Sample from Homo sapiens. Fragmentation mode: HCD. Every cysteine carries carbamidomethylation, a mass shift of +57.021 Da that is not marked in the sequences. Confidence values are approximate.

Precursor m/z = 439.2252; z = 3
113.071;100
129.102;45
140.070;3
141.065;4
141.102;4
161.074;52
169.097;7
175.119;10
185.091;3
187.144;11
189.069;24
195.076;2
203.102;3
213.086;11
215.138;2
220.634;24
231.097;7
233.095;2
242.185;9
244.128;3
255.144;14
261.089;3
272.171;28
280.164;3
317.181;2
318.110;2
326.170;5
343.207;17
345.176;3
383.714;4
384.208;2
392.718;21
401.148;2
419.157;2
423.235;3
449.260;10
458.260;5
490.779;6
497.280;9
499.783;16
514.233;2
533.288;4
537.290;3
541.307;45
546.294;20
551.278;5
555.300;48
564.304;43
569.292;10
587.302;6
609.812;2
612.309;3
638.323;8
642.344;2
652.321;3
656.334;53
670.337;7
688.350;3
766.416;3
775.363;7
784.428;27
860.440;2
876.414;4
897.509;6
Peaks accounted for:
ion	m/z
int(PA-CO)	141.102
a2	161.074
int(PA)	169.097
y1	175.119
int(TL-CO)	187.144
b2	189.069
int(ET-CO)	203.102
int(ET-H2O)	213.086
int(TL)	215.138
y4^2+	220.634
int(ET)	231.097
int(ME-CO)	233.095
int(LK)	242.185
int(KD)	244.128
y2-NH3	255.144
int(ME)	261.089
y2	272.171
b3	318.110
y3	343.207
int(KDT)	345.176
y7-H2O^2+	383.714
y7-NH3^2+	384.208
y7^2+	392.718
b4-H2O	401.148
b4	419.157
y4-NH3	423.235
y8^2+	449.260
int(TLKD)	458.260
y9-H2O^2+	490.779
y9^2+	499.783
b5-H2O	514.233
y5	541.307
y10-H2O^2+	555.300
y10^2+	564.304
y6-H2O	638.323
y6	656.334
y7-H2O	766.416
b7	775.363
y7	784.428
b8	876.414
y8	897.509
Peptide call: GMETLKDTPAPR
Probability correct: 99%
Modifications: none | Formula: C55H94N16O19S | Calculated mass: 1314.6602 Da | Mass error: -4.9 ppm | Matched intensity: 69% | Backbone bonds with an ion: 10 of 11 | Protein match: Sulfotransferase 1A1 (SULT1A1, P50225) | Order not shown by the fragments: G1-M2